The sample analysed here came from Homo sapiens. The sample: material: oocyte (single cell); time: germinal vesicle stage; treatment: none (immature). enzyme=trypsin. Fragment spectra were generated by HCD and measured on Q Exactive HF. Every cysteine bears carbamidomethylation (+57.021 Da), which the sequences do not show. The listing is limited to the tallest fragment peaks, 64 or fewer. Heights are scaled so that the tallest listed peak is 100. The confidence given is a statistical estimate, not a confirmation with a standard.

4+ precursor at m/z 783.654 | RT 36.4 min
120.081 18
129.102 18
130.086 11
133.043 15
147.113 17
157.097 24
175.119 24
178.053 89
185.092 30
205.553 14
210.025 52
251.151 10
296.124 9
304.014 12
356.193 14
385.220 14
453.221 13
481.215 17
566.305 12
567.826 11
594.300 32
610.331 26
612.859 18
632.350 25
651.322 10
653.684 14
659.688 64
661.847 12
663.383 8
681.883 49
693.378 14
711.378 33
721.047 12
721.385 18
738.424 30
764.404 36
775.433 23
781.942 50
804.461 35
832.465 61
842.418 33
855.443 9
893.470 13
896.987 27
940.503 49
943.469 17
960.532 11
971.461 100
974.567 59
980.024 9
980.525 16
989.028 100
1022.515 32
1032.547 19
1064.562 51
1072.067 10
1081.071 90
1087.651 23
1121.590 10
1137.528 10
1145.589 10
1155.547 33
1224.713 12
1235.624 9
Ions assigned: y_1 175.119 | y_10^2+ 567.826 | y_11^2+ 632.350 | y_12^2+ 681.883 | y_13^2+ 738.424 | y_14^2+ 781.942 | y_15^2+ 832.465 | y_16^2+ 896.987 | y_17^2+ 940.503 | y_18^2+ 989.028 | y_18^3+ 659.688 | y_19^2+ 1032.547 | y_20^2+ 1081.071 | y_20^3+ 721.047 | y_21^2+ 1145.589 | b_3 385.220 | b_5 610.331 | b_6 711.378 | b_6^2+ 356.193 | b_7 842.418 | b_8 971.461 | b_10 1155.547 | y_9-18 960.532 | y_18-18^2+ 980.024 | y_20-18^2+ 1072.067 | b_10-18 1137.528 | a_8 943.469 | int. VG-28 129.102 | int. VG 157.097 | int. PS 185.092 | y_20^3+ 13C 721.385 | y_18-18^2+ 13C 980.525
Ranked matches:
1) DRLPQTMEPSPSETSLVERPQVGSVVHR | 99%
Formula: C132H219N41O45S; Monoisotopic mass: 3130.5829 Da; Protein: Phosphatidylinositol-3,5-bisphosphate 3-phosphatase MTMR3 (MTMR3, Q13615); Location: 874-901; Observed mass: 3130.587 Da
Likely interfering peptide: TACNVEEAFINTAK (2+, m/z 784.38): y_1 147.113 | y_8 893.470 | y_9 1022.515 | y_10 1121.590 | y_11 1235.624